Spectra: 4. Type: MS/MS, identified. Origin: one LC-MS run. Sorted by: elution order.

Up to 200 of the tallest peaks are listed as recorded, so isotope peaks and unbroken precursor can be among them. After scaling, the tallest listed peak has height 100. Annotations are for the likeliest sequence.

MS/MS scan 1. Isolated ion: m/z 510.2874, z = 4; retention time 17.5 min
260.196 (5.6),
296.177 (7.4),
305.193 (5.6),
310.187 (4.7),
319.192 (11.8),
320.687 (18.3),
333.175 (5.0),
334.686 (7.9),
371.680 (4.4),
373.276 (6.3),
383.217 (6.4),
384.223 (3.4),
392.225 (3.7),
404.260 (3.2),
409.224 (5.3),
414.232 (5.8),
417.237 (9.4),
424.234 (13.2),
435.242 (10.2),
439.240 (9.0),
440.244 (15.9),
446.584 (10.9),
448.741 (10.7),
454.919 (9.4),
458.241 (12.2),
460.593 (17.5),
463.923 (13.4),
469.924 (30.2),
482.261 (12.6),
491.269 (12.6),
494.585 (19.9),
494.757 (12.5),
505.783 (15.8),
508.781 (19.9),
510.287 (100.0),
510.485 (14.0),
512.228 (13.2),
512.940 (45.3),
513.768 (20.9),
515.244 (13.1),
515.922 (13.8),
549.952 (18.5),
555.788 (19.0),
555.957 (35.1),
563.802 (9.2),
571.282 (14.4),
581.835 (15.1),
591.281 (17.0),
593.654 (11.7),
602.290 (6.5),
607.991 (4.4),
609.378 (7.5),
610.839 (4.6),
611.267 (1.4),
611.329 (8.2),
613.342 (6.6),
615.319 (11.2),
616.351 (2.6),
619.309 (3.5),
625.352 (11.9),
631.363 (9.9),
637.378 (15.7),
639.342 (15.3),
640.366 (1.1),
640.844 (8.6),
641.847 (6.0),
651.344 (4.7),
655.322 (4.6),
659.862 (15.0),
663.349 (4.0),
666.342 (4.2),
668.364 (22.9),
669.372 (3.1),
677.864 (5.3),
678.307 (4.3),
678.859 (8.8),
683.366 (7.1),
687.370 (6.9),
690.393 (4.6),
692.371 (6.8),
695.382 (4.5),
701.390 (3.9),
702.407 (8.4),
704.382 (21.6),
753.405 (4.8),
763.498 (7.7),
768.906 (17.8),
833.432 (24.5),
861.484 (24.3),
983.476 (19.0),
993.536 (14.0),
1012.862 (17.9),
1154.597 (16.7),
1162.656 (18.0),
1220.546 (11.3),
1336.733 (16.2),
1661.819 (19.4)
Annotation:
y2 260.196
b6-H2O²⁺ 310.187
b6²⁺ 319.192
y3 373.276
internal KPSA 384.223
b12³⁺ 417.237
b14³⁺ 469.924
p-H2O⁴⁺ 505.783
p⁴⁺ 510.287
b15³⁺ 512.940
b16³⁺ 555.957
b11²⁺ 581.835
b17³⁺ 593.654
a6 609.378
y5-H2O 613.342
b12-H2O²⁺ 616.351
b12²⁺ 625.352
y5 631.363
b6 637.378
b13-H2O²⁺ 659.862
y13-H2O²⁺ 692.371
b14-H2O²⁺ 695.382
y13²⁺ 701.390
y6 702.407
b14²⁺ 704.382
b15²⁺ 768.906
b16²⁺ 833.432
b11 1162.656
b13 1336.733
Proposed peptides:
* PRKPSAPKKGDSSAEELKL 90%
Intensity explained: 41%
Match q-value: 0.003

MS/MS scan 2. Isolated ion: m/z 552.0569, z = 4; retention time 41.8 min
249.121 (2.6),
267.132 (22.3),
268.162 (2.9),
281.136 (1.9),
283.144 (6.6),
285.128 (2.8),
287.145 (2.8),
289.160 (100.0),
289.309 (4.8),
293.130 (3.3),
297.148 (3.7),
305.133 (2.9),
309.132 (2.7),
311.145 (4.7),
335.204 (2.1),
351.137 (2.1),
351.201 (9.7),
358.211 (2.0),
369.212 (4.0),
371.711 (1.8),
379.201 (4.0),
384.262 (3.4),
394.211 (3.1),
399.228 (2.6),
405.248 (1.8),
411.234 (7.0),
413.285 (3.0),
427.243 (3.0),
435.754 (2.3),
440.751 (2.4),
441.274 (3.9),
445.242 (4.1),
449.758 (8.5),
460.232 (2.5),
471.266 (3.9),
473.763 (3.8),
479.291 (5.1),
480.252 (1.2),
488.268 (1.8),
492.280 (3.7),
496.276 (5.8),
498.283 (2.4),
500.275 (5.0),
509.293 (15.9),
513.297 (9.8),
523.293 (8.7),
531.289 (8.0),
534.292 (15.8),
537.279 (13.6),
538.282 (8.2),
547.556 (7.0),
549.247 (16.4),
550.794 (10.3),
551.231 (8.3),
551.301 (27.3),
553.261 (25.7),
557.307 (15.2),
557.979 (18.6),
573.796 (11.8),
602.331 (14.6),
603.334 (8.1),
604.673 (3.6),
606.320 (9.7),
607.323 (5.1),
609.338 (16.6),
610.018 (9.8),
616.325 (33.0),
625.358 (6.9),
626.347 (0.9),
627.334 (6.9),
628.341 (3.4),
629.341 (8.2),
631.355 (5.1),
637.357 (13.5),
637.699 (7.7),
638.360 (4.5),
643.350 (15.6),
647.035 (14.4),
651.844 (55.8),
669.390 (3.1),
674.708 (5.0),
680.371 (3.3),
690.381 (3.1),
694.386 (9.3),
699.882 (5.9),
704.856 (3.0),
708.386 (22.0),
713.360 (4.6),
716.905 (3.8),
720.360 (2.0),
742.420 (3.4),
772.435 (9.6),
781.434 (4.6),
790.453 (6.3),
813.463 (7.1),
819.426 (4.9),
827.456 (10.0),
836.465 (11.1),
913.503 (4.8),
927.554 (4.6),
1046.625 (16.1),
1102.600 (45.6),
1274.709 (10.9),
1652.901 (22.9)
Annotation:
y2-H2O 249.121
y2 267.132
b3-NH3 268.162
b6²⁺ 335.204
internal PGIT 369.212
b4 384.262
b7²⁺ 399.228
internal KQPG 411.234
b8-H2O²⁺ 440.751
b8²⁺ 449.758
b5-NH3 496.276
b5 513.297
b9²⁺ 523.293
y5 534.292
p-H2O⁴⁺ 547.556
b15³⁺ 557.979
b17³⁺ 609.338
b11²⁺ 616.325
b18³⁺ 647.035
b12²⁺ 651.844
b13-NH3²⁺ 699.882
b13²⁺ 708.386
b14²⁺ 772.435
y7 790.453
b15-H2O²⁺ 827.456
b15²⁺ 836.465
b17²⁺ 913.503
b10 1102.600
Proposed peptides:
* GVKVERQTFGEAIKQPGITF 99%
Intensity explained: 37%
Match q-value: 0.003
From protein: Cathepsin D (Cadr_000030493, A0A5N4BY99)
Location: 169-188
Protein's organism: Camelus dromedarius

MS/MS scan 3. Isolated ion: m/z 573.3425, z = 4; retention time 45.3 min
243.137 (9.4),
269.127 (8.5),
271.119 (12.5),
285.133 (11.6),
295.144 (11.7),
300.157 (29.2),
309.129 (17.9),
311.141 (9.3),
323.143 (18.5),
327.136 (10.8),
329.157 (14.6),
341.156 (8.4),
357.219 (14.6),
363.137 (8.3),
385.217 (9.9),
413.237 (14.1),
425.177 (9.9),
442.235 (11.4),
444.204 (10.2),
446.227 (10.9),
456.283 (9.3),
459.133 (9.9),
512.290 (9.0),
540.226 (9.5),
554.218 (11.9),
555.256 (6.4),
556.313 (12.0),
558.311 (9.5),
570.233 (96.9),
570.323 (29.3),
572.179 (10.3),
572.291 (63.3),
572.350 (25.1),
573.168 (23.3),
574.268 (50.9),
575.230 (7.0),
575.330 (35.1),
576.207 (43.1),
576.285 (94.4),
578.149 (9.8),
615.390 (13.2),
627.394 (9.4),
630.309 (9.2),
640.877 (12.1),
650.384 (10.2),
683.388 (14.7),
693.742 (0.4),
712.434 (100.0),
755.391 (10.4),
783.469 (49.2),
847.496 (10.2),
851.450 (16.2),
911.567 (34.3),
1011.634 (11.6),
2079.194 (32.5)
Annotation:
y4-NH3²⁺ 243.137
y3-H2O 385.217
b4 413.237
y8²⁺ 456.283
y5 615.390
y12²⁺ 640.877
y19³⁺ 650.384
y6 712.434
y7 783.469
y16²⁺ 847.496
y8 911.567
Proposed peptides:
* IVEALAGKEVAAQVKAPLVLRD 90%
Intensity explained: 24%
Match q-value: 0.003
From protein: Parkinson disease protein 7 homolog (Cadr_000013169, A0A5N4DDL3)
Location: 202-223
Protein's organism: Camelus dromedarius

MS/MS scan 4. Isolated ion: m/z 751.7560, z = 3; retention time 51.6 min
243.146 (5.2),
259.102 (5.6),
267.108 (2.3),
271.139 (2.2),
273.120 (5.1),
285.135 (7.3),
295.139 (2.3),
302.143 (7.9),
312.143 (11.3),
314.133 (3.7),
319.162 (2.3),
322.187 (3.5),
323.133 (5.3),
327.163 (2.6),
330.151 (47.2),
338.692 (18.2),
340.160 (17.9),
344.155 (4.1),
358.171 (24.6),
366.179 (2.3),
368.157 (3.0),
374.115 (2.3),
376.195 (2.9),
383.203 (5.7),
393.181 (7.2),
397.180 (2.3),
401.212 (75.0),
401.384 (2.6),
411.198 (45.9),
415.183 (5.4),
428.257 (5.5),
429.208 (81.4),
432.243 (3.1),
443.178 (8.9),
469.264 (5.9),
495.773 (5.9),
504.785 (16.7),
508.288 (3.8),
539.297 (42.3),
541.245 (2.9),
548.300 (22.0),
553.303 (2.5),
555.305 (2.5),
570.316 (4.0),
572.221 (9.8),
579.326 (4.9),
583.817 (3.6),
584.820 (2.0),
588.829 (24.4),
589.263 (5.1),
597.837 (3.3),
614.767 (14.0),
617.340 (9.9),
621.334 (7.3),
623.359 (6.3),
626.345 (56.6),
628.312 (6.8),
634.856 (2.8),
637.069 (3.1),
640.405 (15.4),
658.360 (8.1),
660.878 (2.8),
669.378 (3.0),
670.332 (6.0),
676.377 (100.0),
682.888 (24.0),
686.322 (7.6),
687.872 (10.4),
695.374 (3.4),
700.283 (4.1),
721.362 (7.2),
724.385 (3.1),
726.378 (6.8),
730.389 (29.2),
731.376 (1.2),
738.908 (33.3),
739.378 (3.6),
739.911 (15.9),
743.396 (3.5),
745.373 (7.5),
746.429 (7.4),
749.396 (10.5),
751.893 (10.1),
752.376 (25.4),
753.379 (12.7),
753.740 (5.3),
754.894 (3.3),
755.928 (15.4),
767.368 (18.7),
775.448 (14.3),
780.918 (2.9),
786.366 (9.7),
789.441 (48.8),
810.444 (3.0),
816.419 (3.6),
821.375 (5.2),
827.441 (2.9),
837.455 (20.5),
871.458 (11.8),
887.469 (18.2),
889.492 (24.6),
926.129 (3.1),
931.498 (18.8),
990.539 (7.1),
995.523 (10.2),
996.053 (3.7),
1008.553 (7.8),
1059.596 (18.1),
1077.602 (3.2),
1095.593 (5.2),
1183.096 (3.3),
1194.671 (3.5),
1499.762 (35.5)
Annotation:
internal QAA 271.139
b3 273.120
y2 322.187
y6²⁺ 338.692
b4 344.155
b5-H2O 397.180
b10²⁺ 469.264
b11-H2O²⁺ 495.773
b11²⁺ 504.785
y4 508.288
b12-H2O²⁺ 539.297
b12²⁺ 548.300
y5 579.326
b13-H2O²⁺ 588.829
b13²⁺ 597.837
b14-H2O²⁺ 617.340
y12²⁺ 623.359
b14²⁺ 626.345
b7 628.312
y6-H2O 658.360
y6 676.377
b15²⁺ 682.888
y7 775.448
b17-NH3²⁺ 780.918
b17²⁺ 789.441
y8 889.492
b11-H2O 990.539
b11 1008.553
y10 1059.596
b12 1095.593
b13 1194.671
Proposed peptides:
* SGQAAGRPLVASVGLNVPASVRF 99%
Intensity explained: 37%
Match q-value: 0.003
From protein: Cytochrome b-c1 complex subunit Rieske, mitochondrial (Cadr_000011449, A0A5N4DV04)
Location: 56-78
Protein's organism: Camelus dromedarius

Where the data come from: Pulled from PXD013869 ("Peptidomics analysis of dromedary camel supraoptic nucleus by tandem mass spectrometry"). The sample under study is from Camelus dromedarius. Seasonal peptidomics of the dromedary camel supraoptic nucleus, part of a study linking hypothalamo-neurohypophyseal system adaptation to summer dehydration. Tissue extracts from summer (n=3) and winter (n=4) animals were pooled by season, fractionated by HPLC, and peptide-containing fractions were characterized by LC-MS/MS for qualitative comparison. The sample: run type: fraction series; material: supraoptic nucleus; setting: summer; extract: aqueous 2,5-dihydroxybenzoic acid extract, C18 HPLC fraction. The samples were not digested with a protease. The mass spectrometer was impact HD.